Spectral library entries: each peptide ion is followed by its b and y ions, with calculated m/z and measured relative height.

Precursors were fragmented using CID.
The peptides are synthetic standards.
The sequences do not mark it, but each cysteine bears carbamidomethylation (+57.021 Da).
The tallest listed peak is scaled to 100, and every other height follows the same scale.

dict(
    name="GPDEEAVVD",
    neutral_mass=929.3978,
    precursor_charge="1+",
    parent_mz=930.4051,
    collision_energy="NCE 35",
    msms={797.368: (100, "b8"), 776.331: (1, "y7"), 698.299: (68, "b7"), 661.304: (2, "y6"), 599.231: (9, "b6"), 532.261: (1, "y5"), 528.194: (6, "b5"), 399.151: (4, "b4"), 270.108: (2, "b3")}
)

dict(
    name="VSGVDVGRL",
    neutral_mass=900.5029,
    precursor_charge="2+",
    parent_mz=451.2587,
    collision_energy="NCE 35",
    msms={802.442: (21, "y8"), 770.416: (6, "b8"), 715.410: (79, "y7"), 658.388: (9, "y6"), 559.320: (100, "y5"), 557.293: (14, "b6"), 458.225: (6, "b5"), 444.293: (22, "y4"), 401.725: (13, "y8²⁺"), 385.711: (27, "b8²⁺"), 358.208: (6, "y7²⁺"), 345.224: (37, "y3"), 343.198: (34, "b4"), 288.203: (2, "y2"), 244.129: (9, "b3"), 187.108: (26, "b2"), 132.102: (2, "y1")}
)

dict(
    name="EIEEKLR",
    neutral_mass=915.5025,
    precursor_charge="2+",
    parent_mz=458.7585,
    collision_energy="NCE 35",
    msms={742.398: (5, "b6"), 674.383: (100, "y5"), 629.314: (2, "b5"), 545.341: (67, "y4"), 501.219: (3, "b4"), 416.298: (40, "y3"), 394.237: (50, "y6²⁺"), 372.177: (5, "b3"), 337.695: (17, "y5²⁺"), 288.203: (32, "y2"), 273.174: (20, "y4²⁺"), 243.134: (11, "b2"), 175.119: (17, "y1")}
)

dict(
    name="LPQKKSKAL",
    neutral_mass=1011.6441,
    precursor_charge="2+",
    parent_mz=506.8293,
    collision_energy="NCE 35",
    msms={899.567: (2, "y8"), 881.557: (2, "b8"), 810.520: (3, "b7"), 802.515: (6, "y7"), 682.425: (3, "b6"), 674.456: (8, "y6"), 595.393: (3, "b5"), 546.361: (6, "y5"), 467.298: (51, "b4"), 450.287: (100, "y8²⁺"), 441.282: (55, "b8²⁺"), 418.266: (7, "y4"), 405.763: (24, "b7²⁺"), 401.761: (6, "y7²⁺"), 341.716: (1, "b6²⁺"), 339.203: (2, "b3"), 331.234: (3, "y3"), 211.144: (2, "b2"), 203.139: (3, "y2")}
)

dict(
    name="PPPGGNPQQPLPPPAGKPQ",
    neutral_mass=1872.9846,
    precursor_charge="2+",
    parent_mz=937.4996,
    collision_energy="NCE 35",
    msms={1679.886: (4, "y17"), 1630.870: (7, "b17"), 1525.812: (2, "y15"), 1502.775: (6, "b16"), 1468.791: (2, "y14"), 1445.754: (5, "b15"), 1354.748: (10, "y13"), 1277.664: (3, "b13"), 1257.695: (2, "y12"), 1180.611: (12, "b12"), 1129.636: (3, "y11"), 1083.558: (100, "b11"), 1001.578: (22, "y10"), 970.474: (3, "b10"), 904.525: (4, "y9"), 888.973: (52, "y18²⁺"), 873.421: (32, "b9"), 864.465: (35, "b18²⁺"), 840.447: (28, "y17²⁺"), 815.939: (8, "b17²⁺"), 791.441: (87, "y8"), 763.410: (2, "y15²⁺"), 745.363: (4, "b8"), 734.899: (2, "y14²⁺"), 694.388: (16, "y7"), 677.878: (2, "y13²⁺"), 617.304: (2, "b7"), 597.336: (4, "y6"), 520.251: (6, "b6"), 452.766: (1, "y9²⁺"), 429.246: (4, "y4"), 372.224: (2, "y3"), 349.187: (2, "b4")}
)

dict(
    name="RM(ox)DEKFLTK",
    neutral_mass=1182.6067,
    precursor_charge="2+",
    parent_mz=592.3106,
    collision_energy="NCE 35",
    msms={1037.508: (32, "b8"), 1027.513: (4, "y8"), 936.461: (100, "b7"), 880.477: (7, "y7"), 823.377: (32, "b6"), 765.451: (61, "y6"), 676.308: (36, "b5"), 636.408: (29, "y5"), 548.213: (46, "b4"), 519.258: (68, "b8²⁺"), 514.260: (11, "y8²⁺"), 508.313: (36, "y4"), 468.734: (54, "b7²⁺"), 419.171: (68, "b3"), 412.192: (14, "b6²⁺"), 361.245: (32, "y3"), 304.144: (7, "b2"), 248.160: (61, "y2")}
)